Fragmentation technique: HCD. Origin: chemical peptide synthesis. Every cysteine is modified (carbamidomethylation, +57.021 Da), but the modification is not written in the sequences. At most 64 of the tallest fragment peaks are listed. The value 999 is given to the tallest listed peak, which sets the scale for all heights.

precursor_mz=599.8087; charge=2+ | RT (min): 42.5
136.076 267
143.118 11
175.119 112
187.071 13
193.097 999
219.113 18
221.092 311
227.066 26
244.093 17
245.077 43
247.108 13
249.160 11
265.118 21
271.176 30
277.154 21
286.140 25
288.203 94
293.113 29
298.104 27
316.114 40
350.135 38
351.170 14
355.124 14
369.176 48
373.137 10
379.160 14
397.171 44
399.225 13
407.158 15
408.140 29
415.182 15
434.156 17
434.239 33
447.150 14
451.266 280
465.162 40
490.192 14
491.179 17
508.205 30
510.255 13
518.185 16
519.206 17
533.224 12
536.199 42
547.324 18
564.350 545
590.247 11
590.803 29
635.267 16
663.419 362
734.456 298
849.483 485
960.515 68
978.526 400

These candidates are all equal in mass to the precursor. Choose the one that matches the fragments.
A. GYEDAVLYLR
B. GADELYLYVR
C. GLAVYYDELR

Option A: GYEDAVLYLR. In terms of matched b and y ions, the counts are 13 for A, 3 for B and 2 for C.

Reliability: very strong, 99%
Marked peaks: y_1 (175.119), y_2 (288.203), y_3 (451.266), y_4 (564.350), y_5 (663.419), y_6 (734.456), y_7 (849.483), y_8 (978.526), b_2 (221.092), b_3 (350.135), b_4 (465.162), b_5 (536.199), b_6 (635.267), y_2-NH3 (271.176), y_3-NH3 (434.239), y_4-NH3 (547.324), y_8-H2O (960.515), b_4-H2O (447.150), b_5-H2O (518.185), a_2 (193.097), a_5 (508.205), precursor-H2O 2+ (590.803), int DA (187.071), int ED-H2O (227.066), int ED (245.077), int LY-CO (249.160), int YE-CO (265.118), int LY (277.154), int DAV (286.140), int YE (293.113), int EDA-H2O (298.104), int EDA (316.114), int DAVL (399.225), int YED (408.140), int EDAV (415.182), Y immonium (136.076)